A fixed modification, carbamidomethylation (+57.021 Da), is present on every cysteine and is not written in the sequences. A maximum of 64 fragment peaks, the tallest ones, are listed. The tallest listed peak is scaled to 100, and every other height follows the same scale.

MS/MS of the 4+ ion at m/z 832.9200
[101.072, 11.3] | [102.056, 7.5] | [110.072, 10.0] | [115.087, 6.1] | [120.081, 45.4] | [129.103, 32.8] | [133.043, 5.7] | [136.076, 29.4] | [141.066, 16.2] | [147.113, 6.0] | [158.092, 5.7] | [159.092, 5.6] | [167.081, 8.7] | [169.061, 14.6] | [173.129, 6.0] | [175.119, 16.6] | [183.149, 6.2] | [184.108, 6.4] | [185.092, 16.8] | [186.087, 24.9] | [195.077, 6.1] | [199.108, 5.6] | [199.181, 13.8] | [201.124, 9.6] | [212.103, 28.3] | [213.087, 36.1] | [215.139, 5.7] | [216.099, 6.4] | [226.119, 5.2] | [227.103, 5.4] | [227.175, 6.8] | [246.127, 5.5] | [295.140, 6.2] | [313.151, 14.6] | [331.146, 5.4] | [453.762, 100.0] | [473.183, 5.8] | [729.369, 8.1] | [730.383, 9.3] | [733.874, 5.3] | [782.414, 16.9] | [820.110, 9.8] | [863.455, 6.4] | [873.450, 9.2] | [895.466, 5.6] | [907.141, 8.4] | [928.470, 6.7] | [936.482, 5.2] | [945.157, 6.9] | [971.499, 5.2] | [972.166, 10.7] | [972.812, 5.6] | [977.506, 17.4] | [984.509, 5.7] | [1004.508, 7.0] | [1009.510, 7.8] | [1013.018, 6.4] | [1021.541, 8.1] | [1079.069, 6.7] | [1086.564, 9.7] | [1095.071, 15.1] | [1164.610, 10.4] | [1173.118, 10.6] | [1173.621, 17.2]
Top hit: ANPDPNTCLGVFGLSLYTTERDLREVFSR isolated at M+1
Match confidence: highly likely, 90%
Runners-up: none
Mods: only the fixed ones
Formula: C145H227N41O47S
Calculated monoisotopic mass: 3326.6354 Da
Intensity explained: 71%
Bond coverage: 12 of 28
Protein: Transformer-2 protein homolog alpha (TRA2A, Q13595)
Position in protein: 113-141
Precursor neutral mass: 3327.651 Da (M+1 peak)
Assigned peaks:
102.056  imm. E
120.081  imm. F
133.043  imm. C(cam)
136.076  imm. Y
158.092  a2+
169.061  b2-NH3+
173.129  LS-CO internal
175.119  y1+
184.108  NP-CO internal
185.092  PD-CO internal
186.087  b2+
201.124  LS internal
212.103  NP internal
213.087  PD internal
216.099  NT internal
295.140  PNT-H2O internal
313.151  PNT internal
331.146  CLG internal
453.762  y7++
473.183  PNTC internal
730.383  y18+++
782.414  y20+++
820.110  y21+++
873.450  y22+++
907.141  y23+++
936.482  y15++
945.157  y24+++
977.506  y25+++
984.509  y16-NH3++
1004.508  y8-NH3+
1013.018  y17-NH3++
1021.541  y8+
1086.564  y18-NH3++
1095.071  y18++
1164.610  y20-NH3++
1173.118  y20++
1173.621  y20++ iso1

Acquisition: The sample derives from Homo sapiens. Sample conditions: material: peripheral blood mononuclear cells; treatment: untreated control; extract: nuclear proteins; method: Q Exactive LC-MS/MS. The proteins were cleaved with trypsin. Fragmentation = HCD.